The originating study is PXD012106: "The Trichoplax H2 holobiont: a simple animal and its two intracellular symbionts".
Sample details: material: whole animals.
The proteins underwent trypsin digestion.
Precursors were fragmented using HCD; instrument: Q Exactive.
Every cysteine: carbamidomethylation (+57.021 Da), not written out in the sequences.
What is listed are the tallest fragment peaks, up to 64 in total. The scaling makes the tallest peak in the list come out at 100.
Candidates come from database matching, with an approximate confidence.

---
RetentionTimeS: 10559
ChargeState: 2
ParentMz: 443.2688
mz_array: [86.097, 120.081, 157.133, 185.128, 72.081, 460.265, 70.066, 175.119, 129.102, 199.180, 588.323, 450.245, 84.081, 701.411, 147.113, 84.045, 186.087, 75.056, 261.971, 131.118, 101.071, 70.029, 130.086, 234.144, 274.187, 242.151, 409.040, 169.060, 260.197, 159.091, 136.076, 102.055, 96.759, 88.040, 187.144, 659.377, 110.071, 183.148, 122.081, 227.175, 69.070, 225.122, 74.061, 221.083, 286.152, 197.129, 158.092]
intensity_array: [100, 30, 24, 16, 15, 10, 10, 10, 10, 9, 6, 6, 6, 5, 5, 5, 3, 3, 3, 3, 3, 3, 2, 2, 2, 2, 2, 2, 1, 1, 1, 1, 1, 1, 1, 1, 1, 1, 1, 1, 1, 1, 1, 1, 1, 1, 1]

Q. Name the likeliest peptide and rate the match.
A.
* LALQWVR (almost certain)

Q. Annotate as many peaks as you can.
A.
ion	m/z
y1	175.119
y2	274.187
y3	460.265
y4	588.323
y5	701.411
b2	185.128
y1-NH3	158.092
y4-NH3²⁺	286.152
a2	157.133
LQ internal	242.151
imm V	72.081
imm Q-NH3	84.045
imm L/I	86.097
imm Q	101.071
imm W	159.091